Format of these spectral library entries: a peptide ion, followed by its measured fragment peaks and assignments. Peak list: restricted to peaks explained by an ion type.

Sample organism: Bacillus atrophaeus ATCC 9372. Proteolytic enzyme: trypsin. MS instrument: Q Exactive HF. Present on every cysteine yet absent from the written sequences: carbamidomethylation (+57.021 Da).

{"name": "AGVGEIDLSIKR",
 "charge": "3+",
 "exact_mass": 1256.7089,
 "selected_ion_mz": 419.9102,
 "m_z": [101.071,102.055,129.066,129.102,157.097,158.093,159.076,175.118,183.114,187.071,201.124,228.134,229.117,252.168,286.141,300.155,303.215,308.711,342.203,366.223,413.765,415.181,416.298,422.764,478.281,487.289,503.328,506.797,515.798,565.328,593.843,594.346,616.413,713.439,731.440,826.516,827.491,844.521,973.564,1030.595],
 "h": [16,7,24,57,25,5,23,31,10,46,12,10,16,5,10,7,12,24,4,19,4,12,14,45,15,10,60,4,87,8,6,7,52,6,100,4,3,47,4,21],
 "assignment": ["a2","Imm-E","b2","int GV-CO","int GV","y1-NH3","int GE-CO","y1","int LS-H2O","int GE","int LS","b3","int ID","y4^2","int VGE","int GEI","y2","y5^2","int IDL","y6^2","y7-H2O^2","int GEID","y3","y7^2","y8-H2O^2","y8^2","y4","y9-H2O^2","y9^2","y10^2","y11^2","y11^2 isotope","y5","y6-H2O","y6","y7-H2O","y7-NH3","y7","y8","y9"]}
Match confidence: 0.99

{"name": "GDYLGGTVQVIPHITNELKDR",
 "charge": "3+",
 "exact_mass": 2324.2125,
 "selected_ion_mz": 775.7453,
 "m_z": [175.118,216.097,228.134,336.118,611.827,668.372,767.409,773.418,781.930,873.415,875.442,910.510,930.010,939.017,988.545,995.572,1125.582,1222.649,1335.731],
 "h": [22,86,12,47,24,24,12,13,7,25,21,7,10,56,8,10,8,100,20],
 "assignment": ["y1","int GGT","int LGG","b3","y10^2","y11^2","b15-H2O^2","y13-NH3^2","y13^2","b9-H2O","y7","y16^2","y17-H2O^2","y17^2","y8","y18^2","y9","y10","y11"]}
Match confidence: 0.99

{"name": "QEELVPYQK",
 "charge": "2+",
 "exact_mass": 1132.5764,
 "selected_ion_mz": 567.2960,
 "m_z": [84.045,84.081,86.097,101.071,102.055,129.102,130.086,136.075,147.113,197.129,230.112,233.127,240.097,241.081,243.133,257.160,258.107,258.143,261.122,275.171,292.127,369.137,370.123,387.149,389.181,438.237,482.226,483.207,518.257,535.287,558.292,581.291,634.352,678.336,747.434,841.408,876.469],
 "h": [15,15,69,16,11,30,9,5,18,4,9,6,12,21,5,11,8,20,10,16,4,6,29,6,20,10,18,13,7,100,21,26,15,7,6,5,6],
 "assignment": ["Imm-E-H2O","Imm-K-NH3","Imm-L/I","a1","Imm-E","y1-H2O","y1-NH3","Imm-Y","y1","int VP","a2","int PY-CO","b2-H2O","b2-NH3","int EL","y2-H2O","b2","y2-NH3","int PY","y2","int YQ","b3-H2O","b3-NH3","b3","int PYQ","y3","b4-H2O","b4-NH3","y4-NH3","y4","precursor-H2O^2","b5-H2O","y5","b6-H2O","y6","b7-H2O","y7"]}
Match confidence: 0.99

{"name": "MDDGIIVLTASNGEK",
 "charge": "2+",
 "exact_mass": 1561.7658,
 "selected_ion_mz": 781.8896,
 "m_z": [129.102,130.086,147.113,247.076,286.140,288.082,401.167,419.123,504.215,532.205,534.251,605.292,706.333,819.413,918.492,1031.565],
 "h": [48,13,12,12,15,20,20,34,34,21,14,16,44,43,73,100],
 "assignment": ["y1-H2O","y1-NH3","y1","b2","int DGI","int DDG","int DDGI","b4","a5","b5","y5","y6","y7","y8","y9","y10"]}
Match confidence: 0.99

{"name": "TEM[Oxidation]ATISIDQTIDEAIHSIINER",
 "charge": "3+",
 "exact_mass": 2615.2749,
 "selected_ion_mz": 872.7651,
 "m_z": [191.085,203.102,219.079,229.118,231.096,244.092,348.119,378.132,418.204,431.155,434.733,449.172,531.287,532.206,550.216,644.369,645.288,731.406,811.413,819.918,868.462,877.451,933.974,968.475,977.496,981.535,1034.045,1052.575,1084.547,1120.067,1181.622,1296.649,1409.722,1510.781,1753.854],
 "h": [10,22,22,9,21,11,14,29,12,15,9,11,24,25,9,18,21,46,16,14,68,34,25,17,100,26,35,23,25,15,24,37,25,20,16],
 "assignment": ["int M[Oxidation]A-CO","a2","int M[Oxidation]A","int ID","b2","int DQ","int EM[Oxidation]A","b3","y3","b4-H2O","y7^2","b4","y4","b5-H2O","b5","y5","b6-H2O","y6","y14-NH3^2","y14^2","y7","y15^2","y16^2","y17-H2O^2","y17^2","y8","y18^2","y9","y19^2","y20^2","y10","y11","y12","y13","y15"]}
Match confidence: 0.99

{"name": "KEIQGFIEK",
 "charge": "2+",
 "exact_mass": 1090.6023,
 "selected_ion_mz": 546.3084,
 "m_z": [84.045,84.081,86.097,101.071,101.108,102.055,120.081,129.102,130.086,147.112,205.096,240.134,241.118,258.144,276.155,318.182,333.153,371.230,389.237,428.211,446.238,537.794,556.311,593.327,685.363,686.351,703.375,704.367,721.382,816.466,834.471,945.500,963.513],
 "h": [9,100,37,7,11,9,13,93,22,36,4,24,8,30,13,7,4,8,6,4,6,14,5,20,6,7,13,11,10,9,37,8,21],
 "assignment": ["Imm-E-H2O","Imm-K-NH3","Imm-L/I","Imm-Q","a1","Imm-E","Imm-F","y1-H2O","y1-NH3","y1","int GF","b2-H2O","b2-NH3","b2","y2","int GFI","int QGF","b3","y3","int EIQG","int IQGF","precursor-NH3^2","b5","y5","b6-H2O","b6-NH3","b6","y6-NH3","y6","b7","y7","b8","y8"]}
Match confidence: 0.99